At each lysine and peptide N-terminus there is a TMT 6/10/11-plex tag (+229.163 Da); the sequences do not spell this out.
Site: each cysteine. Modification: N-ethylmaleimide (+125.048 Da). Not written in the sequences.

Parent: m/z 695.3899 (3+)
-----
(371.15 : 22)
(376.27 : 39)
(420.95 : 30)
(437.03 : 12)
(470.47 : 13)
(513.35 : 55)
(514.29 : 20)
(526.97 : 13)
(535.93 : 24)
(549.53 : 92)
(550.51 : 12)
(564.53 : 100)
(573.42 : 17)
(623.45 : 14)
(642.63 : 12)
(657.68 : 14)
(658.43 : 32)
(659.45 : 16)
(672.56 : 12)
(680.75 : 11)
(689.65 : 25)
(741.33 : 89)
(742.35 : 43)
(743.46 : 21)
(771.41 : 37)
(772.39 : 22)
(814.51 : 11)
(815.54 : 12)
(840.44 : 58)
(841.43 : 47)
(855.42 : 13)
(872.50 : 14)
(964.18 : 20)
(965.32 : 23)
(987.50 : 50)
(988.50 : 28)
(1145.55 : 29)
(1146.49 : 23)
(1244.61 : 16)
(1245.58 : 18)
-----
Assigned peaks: 564.53 b9-H2O^2 | 549.53 y7^2 | 741.33 y3 | 840.44 y4 | 513.35 y2 | 987.50 b7 | 742.35 y3+i | 376.27 y1 | 771.41 b5 | 658.43 b4 | 420.95 y4^2 | 1145.55 b9 | 988.50 b7+i | 689.65 prec-H2O^3 | 535.93 b8-H2O^2 | 1146.49 b9+i | 371.15 y3^2 | 772.39 b5+i | 514.29 y2+i | 573.42 b9^2 | 1244.61 b10 | 659.45 b4+i | 872.50 b6 | 657.68 y9^2 | 470.47 y5^2 or y10-H2O^3 | 855.42 b13^2 or b6-NH3 | 672.56 b11^2
Rank 1: LSEVITDTGVVCHK, 0.99
Precursor error: +4.3 ppm
Intensity explained: 80%
Bond coverage: 9 of 13
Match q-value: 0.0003
Protein match: Ras GTPase-activating protein 3 (Rasa3, Q60790)
Residues: 133-146
Precursor neutral mass: 2083.148 Da
Order not fixed by the main ion series: L1-V4, T8-G9

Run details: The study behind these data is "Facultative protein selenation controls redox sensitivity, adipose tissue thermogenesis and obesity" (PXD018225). Taxonomy: Mus musculus. Peptides were generated by digestion with trypsin. Precursors were fragmented using CID; instrument: LTQ Orbitrap Velos. Fragment masses are of low resolution, good to about 0.5 m/z.